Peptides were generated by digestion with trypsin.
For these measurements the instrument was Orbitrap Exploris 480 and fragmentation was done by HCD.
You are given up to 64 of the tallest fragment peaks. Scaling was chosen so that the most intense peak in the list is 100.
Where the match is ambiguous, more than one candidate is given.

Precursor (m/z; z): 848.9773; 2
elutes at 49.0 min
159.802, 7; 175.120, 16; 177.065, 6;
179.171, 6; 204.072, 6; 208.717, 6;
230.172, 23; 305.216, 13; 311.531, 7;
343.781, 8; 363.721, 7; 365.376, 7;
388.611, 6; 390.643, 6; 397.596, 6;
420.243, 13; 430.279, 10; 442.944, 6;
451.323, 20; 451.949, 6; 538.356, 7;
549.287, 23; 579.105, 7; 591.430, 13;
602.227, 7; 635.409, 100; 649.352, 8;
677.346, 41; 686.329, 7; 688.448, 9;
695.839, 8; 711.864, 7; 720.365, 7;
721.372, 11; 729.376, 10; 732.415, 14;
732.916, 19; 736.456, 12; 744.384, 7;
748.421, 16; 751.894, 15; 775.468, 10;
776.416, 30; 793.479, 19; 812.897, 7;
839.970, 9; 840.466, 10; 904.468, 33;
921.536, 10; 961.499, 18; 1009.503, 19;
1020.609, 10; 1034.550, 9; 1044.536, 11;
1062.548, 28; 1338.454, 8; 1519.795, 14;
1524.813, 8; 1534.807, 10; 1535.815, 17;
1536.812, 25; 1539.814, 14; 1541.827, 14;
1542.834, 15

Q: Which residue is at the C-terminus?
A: K, that is, lysine.

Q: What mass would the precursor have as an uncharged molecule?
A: The m/z less the proton mass (1.00728), all multiplied by 2, is 1695.940 Da.

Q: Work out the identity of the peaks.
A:
y1	451.323
y2	538.356
y3	635.409
y4	736.456
y5	793.479
y6	921.536
y7	1020.609
b1	420.243
b2	549.287
b3	677.346
b4	776.416
b5	904.468
b6	961.499
b7	1062.548
y5-H2O	775.468
b7-H2O	1044.536
a3	649.352
a4	748.421
a7	1034.550
prec-H2O++	839.970
prec-NH3++	840.466
intact tag	305.216

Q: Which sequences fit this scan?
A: [+304.2071]-DEQVQGTPSK[+304.2071] - very strong

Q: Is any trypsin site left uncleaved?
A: Missed cleavages: none.

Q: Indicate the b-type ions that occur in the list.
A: b1, b2, b3, b4, b5, b6 and b7.

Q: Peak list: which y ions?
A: y1, y2, y3, y4, y5, y6 and y7.